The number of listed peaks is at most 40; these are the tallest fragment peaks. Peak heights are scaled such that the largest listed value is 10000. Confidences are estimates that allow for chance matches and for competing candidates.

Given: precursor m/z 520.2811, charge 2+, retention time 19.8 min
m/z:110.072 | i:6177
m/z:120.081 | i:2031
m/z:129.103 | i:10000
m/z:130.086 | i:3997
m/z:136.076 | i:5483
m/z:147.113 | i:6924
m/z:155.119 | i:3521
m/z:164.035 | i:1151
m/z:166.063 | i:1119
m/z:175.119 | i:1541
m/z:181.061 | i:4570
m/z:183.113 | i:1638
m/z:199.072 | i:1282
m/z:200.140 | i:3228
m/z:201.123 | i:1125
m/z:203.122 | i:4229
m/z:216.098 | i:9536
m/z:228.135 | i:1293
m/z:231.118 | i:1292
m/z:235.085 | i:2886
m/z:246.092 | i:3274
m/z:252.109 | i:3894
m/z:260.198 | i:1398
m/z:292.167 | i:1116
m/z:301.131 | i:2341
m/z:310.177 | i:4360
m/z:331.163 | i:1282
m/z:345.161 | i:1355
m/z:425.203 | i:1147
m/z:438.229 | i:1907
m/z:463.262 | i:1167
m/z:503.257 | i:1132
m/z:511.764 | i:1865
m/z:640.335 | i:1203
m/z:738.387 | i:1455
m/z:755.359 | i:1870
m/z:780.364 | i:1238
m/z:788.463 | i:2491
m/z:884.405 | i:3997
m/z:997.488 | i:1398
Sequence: NHSDVLNIK (prob. 99%)
Elemental formula: C44H74N14O15
Theoretical neutral mass: 1038.5458 Da
Mass error: +1.8 ppm
Intensity explained: 39%
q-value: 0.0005
Precursor neutral mass: 1038.548 Da
Residues whose order the peaks leave open: S3-N7
Fragment matches:
129.103,y1-H2O
147.113,y1
110.072,H immonium
130.086,y1-NH3
252.109,b2
235.085,b2-NH3
788.463,y7
438.229,b8-H2O++
511.764,p-NH3++
260.198,y2
780.364,b7
463.262,y8++
Likely also present: SQVMNIEDSKDYK [z=3] - b2 216.098, y2 310.177, y3 425.203, y5 640.335, y6 755.359, y7 884.405, y8 997.488

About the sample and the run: The sample: organism: Plasmodium falciparum; strain: NF54; extract: streptavidin pull-down of biotinylated proteins; method: nanoLC-MS/MS Orbitrap Exploris 480 DDA positive mode. The peptides come from proteins digested with trypsin. How were the ions fragmented? By HCD.